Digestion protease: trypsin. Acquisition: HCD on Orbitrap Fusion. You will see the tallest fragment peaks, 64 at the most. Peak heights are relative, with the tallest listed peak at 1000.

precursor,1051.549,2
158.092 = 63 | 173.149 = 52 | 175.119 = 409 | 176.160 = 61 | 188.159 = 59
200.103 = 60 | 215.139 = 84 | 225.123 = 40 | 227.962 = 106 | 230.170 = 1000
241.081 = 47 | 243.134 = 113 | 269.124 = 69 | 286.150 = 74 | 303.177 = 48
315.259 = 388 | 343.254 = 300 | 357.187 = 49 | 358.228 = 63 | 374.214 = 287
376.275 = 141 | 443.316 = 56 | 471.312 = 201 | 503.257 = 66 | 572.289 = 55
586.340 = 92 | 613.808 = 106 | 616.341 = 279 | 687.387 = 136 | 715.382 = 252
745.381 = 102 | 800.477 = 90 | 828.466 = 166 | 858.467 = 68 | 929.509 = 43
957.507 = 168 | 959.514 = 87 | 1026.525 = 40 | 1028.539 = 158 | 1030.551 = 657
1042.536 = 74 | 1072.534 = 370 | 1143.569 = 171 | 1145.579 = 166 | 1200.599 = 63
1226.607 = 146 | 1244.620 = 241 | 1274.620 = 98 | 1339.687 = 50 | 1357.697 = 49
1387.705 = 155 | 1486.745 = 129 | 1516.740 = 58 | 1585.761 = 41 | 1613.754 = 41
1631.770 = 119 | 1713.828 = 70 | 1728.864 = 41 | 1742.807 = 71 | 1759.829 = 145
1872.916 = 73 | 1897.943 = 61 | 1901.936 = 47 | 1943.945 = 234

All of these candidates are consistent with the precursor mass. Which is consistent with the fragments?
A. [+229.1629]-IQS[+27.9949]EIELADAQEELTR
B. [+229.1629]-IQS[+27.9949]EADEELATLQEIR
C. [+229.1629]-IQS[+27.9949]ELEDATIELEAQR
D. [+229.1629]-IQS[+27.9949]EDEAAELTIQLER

Candidate C, [+229.1629]-IQS[+27.9949]ELEDATIELEAQR.

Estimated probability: 0.90
Explained peaks:
175.119: y1
303.177: y2
374.214: y3
503.257: y4
616.341: y5
745.381: y6
858.467: y7
959.514: y8
1030.551: y9
1145.579: y10
1274.620: y11
1387.705: y12
1516.740: y13
1631.770: y14
1759.829: y15
343.254: b1
471.312: b2
586.340: b3
715.382: b4
828.466: b5
957.507: b6
1072.534: b7
1143.569: b8
1244.620: b9
1357.697: b10
1486.745: b11
1728.864: b13
158.092: y1-NH3
286.150: y2-NH3
357.187: y3-NH3
1613.754: y14-H2O
1742.807: y15-NH3
1226.607: b9-H2O
1339.687: b10-H2O
315.259: a1
443.316: a2
687.387: a4
929.509: a6
1042.536: precursor-H2O²⁺
200.103: int. AQ
215.139: int. TI
225.123: int. EL-H2O
243.134: int. EL
230.170: tag ion